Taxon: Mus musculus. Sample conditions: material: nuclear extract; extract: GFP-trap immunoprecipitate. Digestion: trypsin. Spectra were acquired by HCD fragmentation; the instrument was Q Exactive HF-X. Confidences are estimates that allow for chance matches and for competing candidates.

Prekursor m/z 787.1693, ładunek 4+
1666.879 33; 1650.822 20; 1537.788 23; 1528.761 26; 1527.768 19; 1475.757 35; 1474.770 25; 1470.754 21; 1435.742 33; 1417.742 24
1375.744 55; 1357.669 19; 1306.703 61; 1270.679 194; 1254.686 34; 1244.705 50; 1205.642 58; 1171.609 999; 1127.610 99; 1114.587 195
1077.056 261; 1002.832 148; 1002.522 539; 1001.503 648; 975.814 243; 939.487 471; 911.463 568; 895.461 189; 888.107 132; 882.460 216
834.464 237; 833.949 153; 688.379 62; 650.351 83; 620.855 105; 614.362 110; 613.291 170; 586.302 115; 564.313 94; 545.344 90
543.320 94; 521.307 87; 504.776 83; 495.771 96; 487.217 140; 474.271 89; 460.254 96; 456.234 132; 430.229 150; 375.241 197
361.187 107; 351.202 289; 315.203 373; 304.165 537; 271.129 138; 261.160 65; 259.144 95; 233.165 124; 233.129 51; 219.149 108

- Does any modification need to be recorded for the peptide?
  Yes, acetylation on the N-terminus.

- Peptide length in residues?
  Number of residues: 29.

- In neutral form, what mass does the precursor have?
  Neutral mass: 3144.648 Da; formula: (m/z − 1.00728) × 4.

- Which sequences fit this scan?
  [Acetyl]-VEADRPGKLFIGGLNTETNEKALEAVFGK
Certainty: 0.99

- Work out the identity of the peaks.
  351.202 -> y3; 521.307 -> y5; 261.160 -> y5++; 650.351 -> y6; 834.464 -> y8; 1205.642 -> y11; 1306.703 -> y12; 1435.742 -> y13; 1650.822 -> y15; 882.460 -> y16++; 939.487 -> y18++; 271.129 -> b2; 613.291 -> b5; 895.461 -> b8; 504.776 -> b9++; 1417.742 -> y13-H2O; 495.771 -> b9-H2O++; 304.165 -> internal-VFG